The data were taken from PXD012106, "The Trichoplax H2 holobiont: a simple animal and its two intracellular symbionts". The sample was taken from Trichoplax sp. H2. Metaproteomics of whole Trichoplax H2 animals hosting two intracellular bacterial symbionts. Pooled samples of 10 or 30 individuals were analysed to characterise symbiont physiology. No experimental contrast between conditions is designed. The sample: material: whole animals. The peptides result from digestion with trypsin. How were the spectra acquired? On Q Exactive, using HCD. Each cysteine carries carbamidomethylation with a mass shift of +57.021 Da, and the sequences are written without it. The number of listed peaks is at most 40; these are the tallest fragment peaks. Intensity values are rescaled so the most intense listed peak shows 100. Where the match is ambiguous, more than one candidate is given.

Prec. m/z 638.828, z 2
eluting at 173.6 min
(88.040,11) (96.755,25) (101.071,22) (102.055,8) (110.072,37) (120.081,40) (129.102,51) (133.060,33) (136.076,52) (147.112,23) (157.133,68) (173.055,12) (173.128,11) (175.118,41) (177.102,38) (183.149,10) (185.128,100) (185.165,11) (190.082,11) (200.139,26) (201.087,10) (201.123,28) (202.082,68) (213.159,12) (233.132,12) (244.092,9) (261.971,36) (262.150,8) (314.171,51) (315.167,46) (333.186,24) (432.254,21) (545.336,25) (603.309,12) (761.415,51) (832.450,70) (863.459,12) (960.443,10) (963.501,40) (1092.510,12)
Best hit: LAEMATDLVASR
Posterior probability: 0.90
Mods: none
Molecular formula: C53H93N15O19S
Theoretical neutral mass: 1275.6493 Da
Matched intensity: 46%
Source protein: Isobutyryl-CoA dehydrogenase, mitochondrial (TRIADDRAFT_33057, B3SC38)
Protein positions: 316-327
Precursor neutral mass: 1275.641 Da
Order not fixed by the main ion series: L1-A2, T6-D7
Assigned peaks:
mz,ion
185.13,b2
832.45,y8
157.13,a2
761.42,y7
314.17,b3
175.12,y1
963.50,y9
545.34,y5
333.19,y3
432.25,y4
213.16,int. LV
88.04,D immonium
185.17,int. LV-CO
201.09,int. AE
102.06,E immonium
262.15,y2